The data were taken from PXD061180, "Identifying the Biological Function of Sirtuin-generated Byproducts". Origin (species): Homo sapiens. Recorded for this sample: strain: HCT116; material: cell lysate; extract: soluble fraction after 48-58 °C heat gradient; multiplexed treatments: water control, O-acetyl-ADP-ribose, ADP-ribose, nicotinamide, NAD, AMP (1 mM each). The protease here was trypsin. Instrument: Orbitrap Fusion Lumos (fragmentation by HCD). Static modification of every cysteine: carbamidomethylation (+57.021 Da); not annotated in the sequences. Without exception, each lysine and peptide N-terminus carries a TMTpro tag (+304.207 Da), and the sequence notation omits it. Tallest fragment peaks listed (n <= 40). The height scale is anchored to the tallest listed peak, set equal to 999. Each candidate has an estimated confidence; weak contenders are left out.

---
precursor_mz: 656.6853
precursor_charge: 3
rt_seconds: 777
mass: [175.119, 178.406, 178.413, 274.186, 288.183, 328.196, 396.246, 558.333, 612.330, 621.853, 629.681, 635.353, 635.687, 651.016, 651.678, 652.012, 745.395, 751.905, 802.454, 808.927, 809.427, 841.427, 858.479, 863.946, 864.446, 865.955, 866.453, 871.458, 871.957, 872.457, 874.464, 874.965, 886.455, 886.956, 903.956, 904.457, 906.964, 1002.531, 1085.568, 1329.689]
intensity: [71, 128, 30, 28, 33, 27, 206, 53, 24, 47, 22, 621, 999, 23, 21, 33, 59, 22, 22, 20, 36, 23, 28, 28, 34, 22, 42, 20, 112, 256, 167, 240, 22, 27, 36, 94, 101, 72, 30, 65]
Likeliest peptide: NRPFM[Oxidation]GSISQQNIR (0.90)
Modified residues: oxidation on M5 | Molecular formula: C77[13C]7H139N25[15N]2O25S | Monoisotopic mass: 1967.0332 Da | Backbone bonds with an ion: 5 of 13 | Source protein: PIH1 domain-containing protein 1 (PIH1D1, Q9NWS0) | Measured neutral mass: 1967.034 Da | Order not shown by the fragments: N1-R2, P3-M5, G6-S7, S9-I13
Marked peaks:
175.119,y1
288.183,b2²⁺
328.196,b3-NH3²⁺
558.333,b2-NH3
612.330,b8²⁺
635.353,precursor-CH4SO³⁺
635.687,precursor-CH4SO³⁺ isotope
651.016,precursor-NH3³⁺
745.395,y6
802.454,b4-NH3
858.479,y7
1002.531,y9
1085.568,y10-CH4SO
1329.689,y12-CH4SO